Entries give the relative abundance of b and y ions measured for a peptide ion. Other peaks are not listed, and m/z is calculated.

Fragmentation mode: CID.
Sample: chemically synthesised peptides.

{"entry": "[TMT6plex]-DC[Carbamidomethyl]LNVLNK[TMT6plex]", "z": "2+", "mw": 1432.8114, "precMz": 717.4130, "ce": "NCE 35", "ions": [[345.197,47,"b(1)"],[376.276,40,"y(1)"],[490.319,67,"y(2)"],[505.228,39,"b(2)"],[603.403,100,"y(3)"],[618.312,33,"b(3)"],[702.471,36,"y(4)"],[732.355,70,"b(4)"],[816.514,57,"y(5)"],[831.423,83,"b(5)"],[929.598,27,"y(6)"],[944.507,58,"b(6)"],[1058.550,34,"b(7)"],[1089.629,54,"y(7)"]]}

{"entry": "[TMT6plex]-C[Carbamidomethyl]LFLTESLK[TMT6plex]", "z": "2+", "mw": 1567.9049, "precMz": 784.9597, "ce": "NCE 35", "ions": [[376.276,54,"y(1)"],[390.201,68,"b(1)"],[489.360,25,"y(2)"],[503.285,50,"b(2)"],[576.392,82,"y(3)"],[650.353,95,"b(3)"],[705.434,49,"y(4)"],[763.437,100,"b(4)"],[806.482,89,"y(5)"],[864.485,31,"b(5)"],[919.566,85,"y(6)"],[993.528,56,"b(6)"],[1066.635,87,"y(7)"],[1080.560,30,"b(7)"],[1179.719,54,"y(8)"],[1193.644,13,"b(8)"]]}

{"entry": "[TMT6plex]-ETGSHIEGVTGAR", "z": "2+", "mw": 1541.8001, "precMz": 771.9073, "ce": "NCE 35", "ions": [[303.178,5,"y(3)"],[359.213,33,"b(1)"],[401.725,5,"y(8)^2"],[404.225,8,"y(4)"],[427.732,7,"b(6)^2"],[460.260,9,"b(2)"],[492.253,12,"b(7)^2"],[503.294,7,"y(5)"],[513.770,5,"y(10)^2"],[517.282,16,"b(3)"],[520.764,46,"b(8)^2"],[542.281,25,"y(11)^2"],[560.315,100,"y(6)"],[570.298,17,"b(9)^2"],[592.805,11,"y(12)^2"],[604.314,27,"b(4)"],[620.822,11,"b(10)^2"],[649.333,16,"b(11)^2"],[684.852,14,"b(12)^2"],[689.358,39,"y(7)"],[741.373,93,"b(5)"],[802.442,26,"y(8)"],[854.457,36,"b(6)"],[939.501,27,"y(9)"],[983.500,72,"b(7)"],[1026.533,17,"y(10)"],[1040.521,13,"b(8)"],[1083.554,26,"y(11)"],[1139.589,15,"b(9)"],[1184.602,51,"y(12)"],[1240.637,4,"b(10)"],[1297.659,5,"b(11)"],[1368.696,21,"b(12)"]]}

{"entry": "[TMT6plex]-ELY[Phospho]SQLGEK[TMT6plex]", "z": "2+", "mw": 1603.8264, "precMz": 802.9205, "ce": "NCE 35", "ions": [[359.213,66,"b(1)"],[376.276,100,"y(1)"],[402.245,3,"y(5)^2"],[445.761,5,"y(6)^2"],[472.297,28,"b(2)"],[505.318,25,"y(2)"],[562.340,99,"y(3)"],[567.276,1,"y(7)^2"],[623.818,2,"y(8)^2"],[675.424,66,"y(4)"],[715.327,52,"b(3)"],[890.514,71,"y(6)"],[930.417,60,"b(5)"],[1043.501,92,"b(6)"],[1100.523,24,"b(7)"],[1133.544,33,"y(7)"],[1229.565,81,"b(8)"],[1246.628,70,"y(8)"]]}

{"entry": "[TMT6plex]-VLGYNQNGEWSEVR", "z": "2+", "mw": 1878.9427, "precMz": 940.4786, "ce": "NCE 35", "ions": [[274.187,11,"y(2)"],[329.239,40,"b(1)"],[403.230,4,"y(3)"],[442.323,35,"b(2)"],[490.262,11,"y(4)"],[499.344,30,"b(3)"],[662.407,29,"b(4)"],[676.341,59,"y(5)"],[691.310,8,"y(11)^2"],[776.450,31,"b(5)"],[805.384,9,"y(6)"],[862.405,27,"y(7)"],[904.509,22,"b(6)"],[976.448,23,"y(8)"],[1018.552,18,"b(7)"],[1075.573,15,"b(8)"],[1104.507,16,"y(9)"],[1204.616,67,"b(9)"],[1218.550,43,"y(10)"],[1381.613,23,"y(11)"],[1390.695,17,"b(10)"],[1438.635,83,"y(12)"],[1477.727,9,"b(11)"],[1551.719,100,"y(13)"],[1606.770,39,"b(12)"],[1705.838,29,"b(13)"]]}